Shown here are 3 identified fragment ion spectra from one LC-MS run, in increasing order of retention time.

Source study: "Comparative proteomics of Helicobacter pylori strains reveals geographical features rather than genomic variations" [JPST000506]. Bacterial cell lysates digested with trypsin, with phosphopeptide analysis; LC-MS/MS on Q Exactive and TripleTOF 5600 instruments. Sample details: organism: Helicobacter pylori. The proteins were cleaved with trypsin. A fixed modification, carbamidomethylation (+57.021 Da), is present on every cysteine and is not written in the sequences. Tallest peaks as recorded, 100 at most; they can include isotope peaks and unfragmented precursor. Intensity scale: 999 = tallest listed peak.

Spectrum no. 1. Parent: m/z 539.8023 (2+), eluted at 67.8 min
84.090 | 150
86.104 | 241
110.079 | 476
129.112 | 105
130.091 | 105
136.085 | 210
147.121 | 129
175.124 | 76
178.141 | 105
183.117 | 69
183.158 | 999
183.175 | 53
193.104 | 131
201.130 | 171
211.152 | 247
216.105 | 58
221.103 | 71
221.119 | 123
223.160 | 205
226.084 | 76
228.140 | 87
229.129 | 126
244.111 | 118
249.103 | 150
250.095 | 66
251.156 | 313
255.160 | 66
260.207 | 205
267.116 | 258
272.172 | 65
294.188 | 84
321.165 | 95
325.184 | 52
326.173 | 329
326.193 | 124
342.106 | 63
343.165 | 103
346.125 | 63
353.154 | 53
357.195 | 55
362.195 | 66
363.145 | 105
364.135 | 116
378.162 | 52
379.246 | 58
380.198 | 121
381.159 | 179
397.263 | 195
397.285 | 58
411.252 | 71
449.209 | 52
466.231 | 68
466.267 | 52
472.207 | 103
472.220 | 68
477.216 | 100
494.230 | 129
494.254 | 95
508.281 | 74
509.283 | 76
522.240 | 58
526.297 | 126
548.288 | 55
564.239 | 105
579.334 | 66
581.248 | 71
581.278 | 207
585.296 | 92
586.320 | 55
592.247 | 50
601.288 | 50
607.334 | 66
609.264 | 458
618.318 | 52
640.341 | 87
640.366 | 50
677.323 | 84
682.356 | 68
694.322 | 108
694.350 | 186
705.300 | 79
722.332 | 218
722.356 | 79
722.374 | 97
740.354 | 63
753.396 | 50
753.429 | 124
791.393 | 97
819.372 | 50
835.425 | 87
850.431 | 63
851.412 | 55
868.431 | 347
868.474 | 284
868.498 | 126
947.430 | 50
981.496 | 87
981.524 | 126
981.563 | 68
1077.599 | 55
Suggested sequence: PIDLNEHLK - fairly high
Calculated mass: 1077.5819 Da; Explained intensity: 11%
Labelled peaks: b3 at 326.17, y3 at 397.26, y4 at 526.30, y8 at 981.52, y6 at 753.43, y5 at 640.34, y4-NH3 at 509.28, y4-H2O at 508.28, y7-H2O at 850.43, y3-H2O at 379.25, y7-NH3 at 851.41

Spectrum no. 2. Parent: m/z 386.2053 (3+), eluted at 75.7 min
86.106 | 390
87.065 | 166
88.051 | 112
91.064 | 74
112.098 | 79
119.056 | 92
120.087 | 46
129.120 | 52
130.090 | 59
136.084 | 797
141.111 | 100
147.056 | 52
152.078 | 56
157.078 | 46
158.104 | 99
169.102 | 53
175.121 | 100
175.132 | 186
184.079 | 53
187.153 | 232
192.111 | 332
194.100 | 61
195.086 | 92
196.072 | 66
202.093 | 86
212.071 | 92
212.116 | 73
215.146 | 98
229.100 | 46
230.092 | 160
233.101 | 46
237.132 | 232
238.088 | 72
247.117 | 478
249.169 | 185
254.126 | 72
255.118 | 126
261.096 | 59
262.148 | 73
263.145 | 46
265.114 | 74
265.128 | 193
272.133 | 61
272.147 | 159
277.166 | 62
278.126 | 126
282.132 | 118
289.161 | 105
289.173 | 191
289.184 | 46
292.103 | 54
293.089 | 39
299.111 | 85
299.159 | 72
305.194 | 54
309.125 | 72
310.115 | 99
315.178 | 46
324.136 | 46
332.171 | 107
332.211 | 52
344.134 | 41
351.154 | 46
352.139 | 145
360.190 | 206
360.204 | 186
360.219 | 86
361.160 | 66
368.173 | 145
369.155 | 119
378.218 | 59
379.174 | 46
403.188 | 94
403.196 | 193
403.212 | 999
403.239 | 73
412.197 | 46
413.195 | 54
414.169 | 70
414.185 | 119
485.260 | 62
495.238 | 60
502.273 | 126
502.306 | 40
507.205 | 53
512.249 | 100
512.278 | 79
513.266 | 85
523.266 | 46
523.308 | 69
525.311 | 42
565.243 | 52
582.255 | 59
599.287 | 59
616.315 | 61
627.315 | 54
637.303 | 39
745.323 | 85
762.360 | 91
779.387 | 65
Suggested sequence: YTIYNVNNR - high
Calculated mass: 1155.5673 Da; Explained intensity: 18%
Labelled peaks: y3 at 403.21, b3-H2O at 360.19, y4 at 502.27, y2 at 289.16, y1 at 175.12, y6-NH3 at 762.36, b2 at 265.11, y6 at 779.39, y2-NH3 at 272.13, y5 at 616.32, y5-NH3 at 599.29, b5-H2O at 637.30

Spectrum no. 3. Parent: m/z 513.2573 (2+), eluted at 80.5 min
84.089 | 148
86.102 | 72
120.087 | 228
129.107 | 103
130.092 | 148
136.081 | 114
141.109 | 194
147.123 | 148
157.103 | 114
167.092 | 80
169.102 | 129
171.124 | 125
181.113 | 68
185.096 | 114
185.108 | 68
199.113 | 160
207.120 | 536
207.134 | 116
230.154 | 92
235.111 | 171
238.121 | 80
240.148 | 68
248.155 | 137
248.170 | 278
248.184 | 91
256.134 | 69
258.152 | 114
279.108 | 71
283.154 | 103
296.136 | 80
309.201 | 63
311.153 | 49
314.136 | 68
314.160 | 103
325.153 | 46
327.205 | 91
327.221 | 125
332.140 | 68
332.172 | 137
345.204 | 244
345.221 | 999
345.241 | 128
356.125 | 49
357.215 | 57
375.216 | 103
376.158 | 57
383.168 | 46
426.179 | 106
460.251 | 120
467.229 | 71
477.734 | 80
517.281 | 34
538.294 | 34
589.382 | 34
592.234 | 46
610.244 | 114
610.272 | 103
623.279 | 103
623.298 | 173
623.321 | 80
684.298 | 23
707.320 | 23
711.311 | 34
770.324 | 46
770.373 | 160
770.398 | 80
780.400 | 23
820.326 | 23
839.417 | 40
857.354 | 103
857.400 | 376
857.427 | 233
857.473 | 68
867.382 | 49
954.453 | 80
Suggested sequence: APSFYDPTK - fairly high
Calculated mass: 1024.4866 Da; Explained intensity: 13%
Labelled peaks: y7 at 857.40, y5 at 623.30, y6 at 770.37, y2-H2O at 230.15, y3-H2O at 327.21, b3-H2O at 238.12, y8 2+ at 477.73, y8 at 954.45, b3 at 256.13